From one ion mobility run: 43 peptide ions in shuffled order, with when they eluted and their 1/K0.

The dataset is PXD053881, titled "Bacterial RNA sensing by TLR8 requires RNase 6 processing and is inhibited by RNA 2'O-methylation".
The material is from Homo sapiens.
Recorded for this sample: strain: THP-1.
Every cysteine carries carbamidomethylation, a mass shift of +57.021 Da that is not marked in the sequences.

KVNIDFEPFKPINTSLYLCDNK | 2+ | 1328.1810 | 77.3 min | 1.381
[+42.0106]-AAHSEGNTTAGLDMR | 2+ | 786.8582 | 17.8 min | 1.008
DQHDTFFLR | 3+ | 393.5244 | 43.9 min | 0.721
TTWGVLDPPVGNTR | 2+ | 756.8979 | 64.4 min | 1.016
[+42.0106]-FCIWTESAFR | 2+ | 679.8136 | 89.8 min | 0.944
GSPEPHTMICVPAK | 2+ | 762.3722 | 30.7 min | 0.993
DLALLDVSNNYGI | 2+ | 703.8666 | 90.5 min | 0.985
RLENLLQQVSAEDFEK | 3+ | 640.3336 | 71.6 min | 0.865
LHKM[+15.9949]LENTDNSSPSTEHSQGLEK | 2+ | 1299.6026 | 59.5 min | 1.269
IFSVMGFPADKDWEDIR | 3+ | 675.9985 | 81.9 min | 0.877
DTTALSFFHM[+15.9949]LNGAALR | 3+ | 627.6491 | 81.6 min | 0.828
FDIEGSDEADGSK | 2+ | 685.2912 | 28.8 min | 0.940
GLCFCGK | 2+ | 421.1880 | 21.1 min | 0.759
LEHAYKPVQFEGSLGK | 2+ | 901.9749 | 34.4 min | 1.133
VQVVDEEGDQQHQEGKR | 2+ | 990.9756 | 7.9 min | 1.119
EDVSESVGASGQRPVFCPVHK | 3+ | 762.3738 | 36.6 min | 0.932
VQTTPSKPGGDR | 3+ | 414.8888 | 5.9 min | 0.755
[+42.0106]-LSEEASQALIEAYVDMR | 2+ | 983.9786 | 88.8 min | 1.147
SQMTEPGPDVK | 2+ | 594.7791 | 15.7 min | 0.901
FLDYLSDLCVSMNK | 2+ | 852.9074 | 84.7 min | 1.093
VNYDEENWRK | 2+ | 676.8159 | 18.7 min | 0.935
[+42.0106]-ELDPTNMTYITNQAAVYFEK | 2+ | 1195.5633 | 90.9 min | 1.275
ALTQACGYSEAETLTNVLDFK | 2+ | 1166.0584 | 84.8 min | 1.348
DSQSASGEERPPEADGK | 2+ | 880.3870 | 8.1 min | 1.079
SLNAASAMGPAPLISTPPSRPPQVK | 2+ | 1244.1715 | 62.8 min | 1.308
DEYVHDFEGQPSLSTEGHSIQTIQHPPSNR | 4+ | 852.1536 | 53.4 min | 1.051
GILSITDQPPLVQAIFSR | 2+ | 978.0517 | 91.5 min | 1.144
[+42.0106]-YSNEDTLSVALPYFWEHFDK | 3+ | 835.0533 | 91.5 min | 0.959
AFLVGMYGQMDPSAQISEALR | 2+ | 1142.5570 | 86.6 min | 1.267
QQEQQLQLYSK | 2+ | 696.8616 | 27.5 min | 0.985
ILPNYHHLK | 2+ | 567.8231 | 13.9 min | 0.900
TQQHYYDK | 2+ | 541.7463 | 3.0 min | 0.844
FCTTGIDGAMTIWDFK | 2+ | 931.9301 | 86.0 min | 1.117
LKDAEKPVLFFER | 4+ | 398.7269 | 48.0 min | 0.760
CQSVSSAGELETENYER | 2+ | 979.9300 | 34.0 min | 1.107
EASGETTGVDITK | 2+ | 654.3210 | 18.6 min | 0.921
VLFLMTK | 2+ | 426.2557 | 57.8 min | 0.774
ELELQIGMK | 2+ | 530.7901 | 57.6 min | 0.868
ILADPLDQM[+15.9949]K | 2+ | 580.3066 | 26.9 min | 0.902
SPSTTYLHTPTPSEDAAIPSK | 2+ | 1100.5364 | 45.2 min | 1.228
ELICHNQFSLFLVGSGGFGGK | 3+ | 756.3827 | 83.2 min | 0.918
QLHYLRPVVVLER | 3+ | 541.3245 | 48.0 min | 0.855
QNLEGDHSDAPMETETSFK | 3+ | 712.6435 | 34.7 min | 0.872